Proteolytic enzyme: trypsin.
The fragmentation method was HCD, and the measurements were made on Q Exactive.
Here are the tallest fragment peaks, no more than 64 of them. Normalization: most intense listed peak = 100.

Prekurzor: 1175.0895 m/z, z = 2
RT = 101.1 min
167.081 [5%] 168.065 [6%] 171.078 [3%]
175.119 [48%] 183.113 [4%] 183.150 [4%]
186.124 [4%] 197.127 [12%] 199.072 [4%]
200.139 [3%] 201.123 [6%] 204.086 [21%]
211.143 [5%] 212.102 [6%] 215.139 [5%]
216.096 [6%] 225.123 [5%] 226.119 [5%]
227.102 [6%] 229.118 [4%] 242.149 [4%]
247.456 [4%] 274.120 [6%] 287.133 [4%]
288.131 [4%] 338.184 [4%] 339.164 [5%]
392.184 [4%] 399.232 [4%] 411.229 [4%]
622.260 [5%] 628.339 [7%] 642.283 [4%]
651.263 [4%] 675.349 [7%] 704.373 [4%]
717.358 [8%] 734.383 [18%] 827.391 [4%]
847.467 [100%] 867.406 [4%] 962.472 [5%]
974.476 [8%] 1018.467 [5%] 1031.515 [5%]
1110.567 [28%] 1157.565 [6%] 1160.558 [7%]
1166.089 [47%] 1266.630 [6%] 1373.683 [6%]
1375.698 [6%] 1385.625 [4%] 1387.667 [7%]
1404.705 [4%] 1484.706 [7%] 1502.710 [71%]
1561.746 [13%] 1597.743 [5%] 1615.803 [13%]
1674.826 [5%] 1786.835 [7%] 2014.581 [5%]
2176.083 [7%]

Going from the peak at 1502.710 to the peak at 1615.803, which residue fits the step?
A difference of 113.093 is observed; it matches leucine or isoleucine (L/I), residue mass 113.084.

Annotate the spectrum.
175.119: y1 +R; 734.383: y6; 847.467: y7 +L; 1561.746: y14; 1674.826: y15 +I; 1110.567: y19^2; 399.232: b3 +ELR; 675.349: b5 +FE; 1031.515: b9; 1160.558: b10 +E; 1502.710: b13 +NLD; 1615.803: b14 +L; 287.133: y2-17; 717.358: y6-17; 1786.835: y16-17; 225.123: b2-18; 1484.706: b13-18; 215.139: a2; 1166.089: precursor-18^2; 183.150: internal-LP-28; 201.123: internal-LD-28; 211.143: internal-LP; 229.118: internal-LD

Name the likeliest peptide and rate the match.
ELRFEIGEGENLDLPYGLER (prob. 0.99)

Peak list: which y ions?
y1, y6, y7, y14, y15 and y19.

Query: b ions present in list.
b3, b5, b9, b10, b13 and b14.

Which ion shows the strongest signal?
m/z 847.467: y7, the last 7 residues (LPYGLER), charge 1+.